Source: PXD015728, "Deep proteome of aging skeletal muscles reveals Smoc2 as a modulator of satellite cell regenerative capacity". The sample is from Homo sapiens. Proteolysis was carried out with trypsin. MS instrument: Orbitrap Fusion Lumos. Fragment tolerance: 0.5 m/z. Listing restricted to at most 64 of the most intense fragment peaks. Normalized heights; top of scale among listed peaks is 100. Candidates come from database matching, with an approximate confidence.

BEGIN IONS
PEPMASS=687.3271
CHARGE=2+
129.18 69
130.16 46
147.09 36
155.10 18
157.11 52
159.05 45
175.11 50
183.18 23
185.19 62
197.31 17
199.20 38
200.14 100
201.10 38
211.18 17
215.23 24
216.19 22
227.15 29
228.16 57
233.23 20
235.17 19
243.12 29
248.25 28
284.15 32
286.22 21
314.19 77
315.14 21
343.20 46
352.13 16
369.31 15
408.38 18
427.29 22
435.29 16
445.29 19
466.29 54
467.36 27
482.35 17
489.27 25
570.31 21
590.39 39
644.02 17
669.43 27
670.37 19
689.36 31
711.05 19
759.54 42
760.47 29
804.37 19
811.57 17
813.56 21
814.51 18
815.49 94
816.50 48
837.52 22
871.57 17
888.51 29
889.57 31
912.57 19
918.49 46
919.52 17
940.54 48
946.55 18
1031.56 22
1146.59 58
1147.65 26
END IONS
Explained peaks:
m/z 175.11: y1
m/z 489.27: y4
m/z 590.39: y5
m/z 689.36: y6
m/z 804.37: y7
m/z 918.49: y8
m/z 1031.56: y9
m/z 1146.59: y10
m/z 228.16: b2
m/z 343.20: b3
m/z 570.31: b5
m/z 157.11: y1-H2O
m/z 211.18: b2-NH3
m/z 200.14: a2
m/z 919.52: y8 isotope
m/z 1147.65: y10 isotope
Best match: NIDINDVTPNCR - 99%
Theoretical neutral mass: 1372.6405 Da; Mass error: -0.6 ppm; Intensity explained: 30%; Protein: 26S proteasome regulatory subunit 8 (PSMC5, P62195); Position in protein: 102-113; Organism: Homo sapiens; Observed mass: 1372.640 Da